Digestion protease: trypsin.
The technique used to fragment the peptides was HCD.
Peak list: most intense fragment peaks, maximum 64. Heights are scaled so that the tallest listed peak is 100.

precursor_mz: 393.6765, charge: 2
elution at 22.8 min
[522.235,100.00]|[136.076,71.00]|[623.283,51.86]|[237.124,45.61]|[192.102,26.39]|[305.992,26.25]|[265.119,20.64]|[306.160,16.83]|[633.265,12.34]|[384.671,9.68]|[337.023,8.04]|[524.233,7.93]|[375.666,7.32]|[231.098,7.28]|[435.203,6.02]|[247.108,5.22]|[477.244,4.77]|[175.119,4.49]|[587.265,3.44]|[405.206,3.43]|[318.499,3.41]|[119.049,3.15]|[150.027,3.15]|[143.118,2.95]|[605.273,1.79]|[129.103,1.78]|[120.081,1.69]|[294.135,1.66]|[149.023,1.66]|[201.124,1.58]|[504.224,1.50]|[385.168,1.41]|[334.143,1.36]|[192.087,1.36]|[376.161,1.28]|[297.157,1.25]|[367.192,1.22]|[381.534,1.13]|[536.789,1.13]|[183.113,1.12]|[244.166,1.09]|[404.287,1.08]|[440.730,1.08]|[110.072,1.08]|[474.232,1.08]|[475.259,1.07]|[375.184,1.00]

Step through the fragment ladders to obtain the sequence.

For precursor m/z 393.6765 and charge 2+: neutral mass 785.338 Da.

y series read C-terminus first; origin at water plus a proton (19.018):
y1 175.119: +156.101 = R
y2 306.160: +131.041 = M
y3 435.203: +129.043 = E
y4 522.235: +87.032 = S
y5 623.283: +101.048 = T
Gap between the last y ion and the whole peptide (MH+): 163.06 = Y

With a calculated mass of 785.338 Da, YTSEMR is the matched peptide.

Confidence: 99%
Assignments:
136.076	Imm-Y
175.119	y1
237.124	a2
247.108	b2-18
265.119	b2
306.160	y2
334.143	b3-18
384.671	precursor-18^2
385.168	precursor-17^2
435.203	y3
504.224	y4-18
522.235	y4
605.273	y5-18
623.283	y5